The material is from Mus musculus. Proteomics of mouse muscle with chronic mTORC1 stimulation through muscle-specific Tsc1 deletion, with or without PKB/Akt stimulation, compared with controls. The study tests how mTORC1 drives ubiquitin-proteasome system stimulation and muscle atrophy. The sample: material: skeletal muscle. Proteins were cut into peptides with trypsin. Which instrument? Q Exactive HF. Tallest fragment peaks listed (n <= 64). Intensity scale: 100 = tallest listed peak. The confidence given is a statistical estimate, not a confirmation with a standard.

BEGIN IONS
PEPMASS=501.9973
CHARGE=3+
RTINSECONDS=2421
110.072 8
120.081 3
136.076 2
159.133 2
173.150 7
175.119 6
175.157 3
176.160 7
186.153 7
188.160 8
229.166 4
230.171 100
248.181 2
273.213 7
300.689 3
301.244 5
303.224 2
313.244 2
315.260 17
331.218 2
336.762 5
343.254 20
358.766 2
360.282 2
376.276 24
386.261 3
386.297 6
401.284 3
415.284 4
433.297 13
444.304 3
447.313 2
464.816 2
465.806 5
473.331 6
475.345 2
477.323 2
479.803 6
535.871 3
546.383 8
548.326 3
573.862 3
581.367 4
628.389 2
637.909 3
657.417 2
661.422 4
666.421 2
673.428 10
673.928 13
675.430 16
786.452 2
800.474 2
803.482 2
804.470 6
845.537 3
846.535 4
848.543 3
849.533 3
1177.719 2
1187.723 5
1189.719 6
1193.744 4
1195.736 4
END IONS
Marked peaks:
| m/z | ion |
|---|---|
| 376.276 | y(1) +K[TMT6plex] |
| 433.297 | y(2) +G |
| 546.383 | y(3) +L |
| 675.430 | y(4) +E |
| 804.470 | y(5) +E |
| 581.367 | y(6)²⁺ +K[TMT6plex] |
| 343.254 | b(1) +[TMT6plex]-L |
| 415.284 | b(3)²⁺ +K[TMT6plex]E |
| 479.803 | b(4)²⁺ +E |
| 657.417 | y(4)-H2O |
| 786.452 | y(5)-H2O |
| 315.260 | a(1) |
| 230.171 | whole tag |
Possible peptides: {"[TMT6plex]-LK[TMT6plex]EELGK[TMT6plex]": "likely", "[TMT6plex]-LK[TMT6plex]EEIGK[TMT6plex]": "long shot"}
Leucine and isoleucine cannot be told apart here.